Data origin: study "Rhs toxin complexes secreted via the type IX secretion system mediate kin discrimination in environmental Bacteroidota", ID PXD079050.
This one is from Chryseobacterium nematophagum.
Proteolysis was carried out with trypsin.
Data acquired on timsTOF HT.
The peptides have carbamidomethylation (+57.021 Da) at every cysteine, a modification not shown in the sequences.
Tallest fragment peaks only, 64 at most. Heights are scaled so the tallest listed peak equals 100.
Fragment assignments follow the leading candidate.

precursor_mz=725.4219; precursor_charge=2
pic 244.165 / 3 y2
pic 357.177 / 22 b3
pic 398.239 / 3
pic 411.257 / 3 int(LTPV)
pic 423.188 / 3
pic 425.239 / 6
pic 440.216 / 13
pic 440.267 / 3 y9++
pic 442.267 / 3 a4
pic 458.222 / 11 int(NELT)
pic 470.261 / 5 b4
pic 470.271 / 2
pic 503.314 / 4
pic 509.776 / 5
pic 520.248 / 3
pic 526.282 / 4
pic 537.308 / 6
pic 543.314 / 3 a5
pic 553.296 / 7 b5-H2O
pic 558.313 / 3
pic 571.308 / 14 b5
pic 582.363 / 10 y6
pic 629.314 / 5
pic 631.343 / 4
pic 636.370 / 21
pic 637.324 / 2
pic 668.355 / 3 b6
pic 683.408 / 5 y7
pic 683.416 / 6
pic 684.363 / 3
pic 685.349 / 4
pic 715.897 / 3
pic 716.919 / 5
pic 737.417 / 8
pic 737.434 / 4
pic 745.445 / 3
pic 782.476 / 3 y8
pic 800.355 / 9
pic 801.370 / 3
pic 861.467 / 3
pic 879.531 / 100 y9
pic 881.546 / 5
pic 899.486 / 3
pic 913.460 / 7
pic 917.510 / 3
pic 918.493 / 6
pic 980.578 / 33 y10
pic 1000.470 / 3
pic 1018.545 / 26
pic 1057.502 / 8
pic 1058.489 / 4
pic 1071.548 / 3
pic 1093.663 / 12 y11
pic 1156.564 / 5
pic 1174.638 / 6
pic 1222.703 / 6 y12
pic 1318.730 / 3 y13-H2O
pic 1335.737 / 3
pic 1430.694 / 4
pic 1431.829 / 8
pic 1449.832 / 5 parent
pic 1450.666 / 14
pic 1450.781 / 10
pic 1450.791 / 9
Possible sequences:
- INELTPVTPAAVPK 99%
Modified residues: none
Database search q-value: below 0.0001